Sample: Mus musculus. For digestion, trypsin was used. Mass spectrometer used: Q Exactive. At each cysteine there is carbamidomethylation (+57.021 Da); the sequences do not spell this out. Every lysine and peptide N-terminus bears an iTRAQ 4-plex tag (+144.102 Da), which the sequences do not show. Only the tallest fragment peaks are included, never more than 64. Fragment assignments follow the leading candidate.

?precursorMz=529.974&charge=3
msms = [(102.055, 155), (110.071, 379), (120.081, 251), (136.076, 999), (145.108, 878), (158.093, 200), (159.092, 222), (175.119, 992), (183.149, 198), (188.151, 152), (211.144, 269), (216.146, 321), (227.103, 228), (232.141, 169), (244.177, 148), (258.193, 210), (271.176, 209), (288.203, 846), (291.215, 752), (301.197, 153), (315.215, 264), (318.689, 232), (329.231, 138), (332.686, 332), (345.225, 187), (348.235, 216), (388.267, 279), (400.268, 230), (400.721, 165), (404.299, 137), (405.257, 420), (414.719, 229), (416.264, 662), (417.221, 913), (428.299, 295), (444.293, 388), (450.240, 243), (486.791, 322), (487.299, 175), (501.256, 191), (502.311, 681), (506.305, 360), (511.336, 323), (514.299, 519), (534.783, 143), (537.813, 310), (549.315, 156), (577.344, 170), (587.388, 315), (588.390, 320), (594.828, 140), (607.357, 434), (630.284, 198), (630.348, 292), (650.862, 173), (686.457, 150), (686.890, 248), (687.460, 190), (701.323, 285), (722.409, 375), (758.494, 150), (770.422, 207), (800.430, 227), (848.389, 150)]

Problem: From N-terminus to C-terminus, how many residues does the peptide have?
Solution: Peptide length = 11 residues.

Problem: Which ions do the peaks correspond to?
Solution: y1 = 175.119, y2 = 288.203, y4 = 514.299, y6++ = 486.791, y8++ = 594.828, y9++ = 630.348, y10++ = 686.890, b1 = 216.146, b2 = 329.231, b3 = 400.268, b4 = 487.299, b7++ = 537.813, b9++ = 650.862, y1-NH3 = 158.093, y2-NH3 = 271.176, a1 = 188.151, imm E = 102.055, imm W = 159.092, cleaved tag = 145.108

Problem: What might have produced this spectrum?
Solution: ALASEWKPEIR
ID confidence: 99%

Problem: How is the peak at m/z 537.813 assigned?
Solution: At m/z 537.813: b7++, corresponding to the first 7 residues (ALASEWK), charge 2+.

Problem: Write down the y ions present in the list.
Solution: y1, y2, y4, y6, y8, y9 and y10.

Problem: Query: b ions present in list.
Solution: b1, b2, b3, b4, b7 and b9.

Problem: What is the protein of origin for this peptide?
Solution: Neural cell adhesion molecule 1 (Ncam1, P13595), residues 641 to 651.